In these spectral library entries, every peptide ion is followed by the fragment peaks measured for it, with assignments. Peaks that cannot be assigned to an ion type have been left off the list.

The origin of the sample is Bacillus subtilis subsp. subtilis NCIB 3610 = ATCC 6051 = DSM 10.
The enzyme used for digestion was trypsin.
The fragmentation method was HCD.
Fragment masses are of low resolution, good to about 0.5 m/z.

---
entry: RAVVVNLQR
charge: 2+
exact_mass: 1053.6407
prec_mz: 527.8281
mz_array: [211.11,327.21,426.25,518.69,525.20,629.17,639.28,724.39,728.28,729.32,752.36,827.43,852.46,880.48,881.66,898.43,899.53]
intensity_array: [29.9,40.6,56.8,44.8,53.0,35.6,96.1,60.8,68.3,32.2,55.1,55.1,30.0,68.0,29.5,100.0,36.1]
annotation: ["b2-NH3","b3","b4","prec-H2O²⁺","b5","y5","b6","a7","y6","y6 iso1","b7","y7","a8","b8","b8 iso1","y8","y8 iso1"]
Chance of being right: 0.99

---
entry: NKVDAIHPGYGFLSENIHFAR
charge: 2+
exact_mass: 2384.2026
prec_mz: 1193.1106
mz_array: [243.20,342.12,393.13,457.13,528.19,530.25,641.25,642.30,643.29,750.31,757.42,761.24,778.33,779.45,804.79,873.35,1185.07]
intensity_array: [15.2,11.6,10.2,14.3,21.1,19.3,38.2,12.6,8.2,42.3,11.9,18.4,100.0,62.6,24.9,24.9,93.0]
annotation: ["b2","b3","y3","b4","b5","y4","b6","b6 iso1","y5","a7 or b14²⁺","y6","b7-NH3","b7","b7 iso1","y14²⁺","y15²⁺","prec-NH3²⁺"]
Chance of being right: 0.99

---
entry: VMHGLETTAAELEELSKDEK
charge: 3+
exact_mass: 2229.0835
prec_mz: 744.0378
mz_array: [203.11,276.06,350.09,368.16,391.21,538.24,606.20,667.43,719.34,848.23,940.31,977.41,1000.60,1090.58,1091.43,1140.51,1141.55]
intensity_array: [52.6,80.1,28.1,74.9,48.5,37.0,93.4,100.0,45.4,58.9,50.6,72.7,29.9,43.8,30.6,51.0,37.9]
annotation: ["a2","y2","b3-H2O","b3","y3","b5","y5","b6 or y18³⁺","y6","y7","b9","y8","y18²⁺","y9","y9 iso1","b11","b11 iso1"]
Chance of being right: 0.99